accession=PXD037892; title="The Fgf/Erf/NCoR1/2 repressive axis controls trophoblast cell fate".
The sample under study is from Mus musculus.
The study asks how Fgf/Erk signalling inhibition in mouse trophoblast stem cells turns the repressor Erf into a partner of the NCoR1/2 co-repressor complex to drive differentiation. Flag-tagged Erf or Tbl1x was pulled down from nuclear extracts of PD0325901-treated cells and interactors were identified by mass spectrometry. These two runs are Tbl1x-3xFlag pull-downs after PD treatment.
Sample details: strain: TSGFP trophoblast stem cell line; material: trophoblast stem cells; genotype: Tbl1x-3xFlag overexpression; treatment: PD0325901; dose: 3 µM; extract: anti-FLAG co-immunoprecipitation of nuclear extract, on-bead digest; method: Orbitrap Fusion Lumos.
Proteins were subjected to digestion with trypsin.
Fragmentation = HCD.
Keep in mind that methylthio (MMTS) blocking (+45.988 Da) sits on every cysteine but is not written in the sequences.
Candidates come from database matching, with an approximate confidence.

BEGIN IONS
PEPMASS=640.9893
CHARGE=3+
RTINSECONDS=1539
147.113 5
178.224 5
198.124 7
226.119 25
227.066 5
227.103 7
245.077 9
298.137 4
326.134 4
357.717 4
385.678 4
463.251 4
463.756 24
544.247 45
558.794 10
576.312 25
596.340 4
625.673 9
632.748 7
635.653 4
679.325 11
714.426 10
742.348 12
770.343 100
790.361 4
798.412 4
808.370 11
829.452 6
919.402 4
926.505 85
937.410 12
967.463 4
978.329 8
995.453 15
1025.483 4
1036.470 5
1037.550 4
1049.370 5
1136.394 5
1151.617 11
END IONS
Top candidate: RNSGEPEPQPDSQRPVK (0.90)
Explained intensity: 73% | Species: Mus musculus | Neutral mass: 1919.946 Da | Order taken from the database: R1-E5, P6-E7, P8-Q9, S12-V16
Fragment annotation:
mz,ion
147.11,y1
714.43,y6
357.72,y6++
829.45,y7
926.51,y8
463.76,y8++
1151.62,y10
576.31,y10++
544.25,b5
770.34,b7
385.68,b7++
995.45,b9
742.35,a7
967.46,a9
198.12,internal PQ-CO
226.12,internal PQ
227.10,internal EP